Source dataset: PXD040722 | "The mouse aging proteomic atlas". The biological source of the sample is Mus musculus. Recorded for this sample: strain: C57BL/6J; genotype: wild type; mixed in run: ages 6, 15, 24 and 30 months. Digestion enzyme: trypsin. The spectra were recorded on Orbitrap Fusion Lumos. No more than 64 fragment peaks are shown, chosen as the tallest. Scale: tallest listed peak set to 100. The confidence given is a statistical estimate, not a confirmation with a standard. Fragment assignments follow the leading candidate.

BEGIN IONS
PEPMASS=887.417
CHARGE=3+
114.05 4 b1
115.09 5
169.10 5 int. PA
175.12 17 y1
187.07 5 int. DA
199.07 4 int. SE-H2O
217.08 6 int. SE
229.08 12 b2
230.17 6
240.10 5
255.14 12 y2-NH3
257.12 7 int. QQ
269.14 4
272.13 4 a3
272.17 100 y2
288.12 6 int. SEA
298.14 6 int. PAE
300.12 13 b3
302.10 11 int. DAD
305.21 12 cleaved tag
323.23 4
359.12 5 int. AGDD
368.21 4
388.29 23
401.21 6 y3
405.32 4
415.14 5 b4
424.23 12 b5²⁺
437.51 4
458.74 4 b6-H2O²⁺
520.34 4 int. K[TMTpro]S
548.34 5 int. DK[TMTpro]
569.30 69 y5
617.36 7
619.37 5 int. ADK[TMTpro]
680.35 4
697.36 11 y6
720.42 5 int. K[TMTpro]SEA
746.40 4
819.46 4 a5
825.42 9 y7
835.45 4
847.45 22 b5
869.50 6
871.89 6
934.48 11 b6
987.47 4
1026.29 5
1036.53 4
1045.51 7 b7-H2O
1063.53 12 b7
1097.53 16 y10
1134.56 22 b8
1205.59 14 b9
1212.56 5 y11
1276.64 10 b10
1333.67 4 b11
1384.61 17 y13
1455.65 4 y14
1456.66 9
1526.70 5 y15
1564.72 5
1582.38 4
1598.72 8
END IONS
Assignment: [Acetyl]-ADADK[TMTpro]SEAAAGDDGSQQQPAEPR, firm, 99%
Formula: C101[13C]7H171N31[15N]2O45; Intensity explained: 80%; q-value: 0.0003; Protein: Myelin expression factor 2 (Myef2, Q8C854); Position in protein: 2-24; Order not fixed by the main ion series: G14-Q16, P19-A20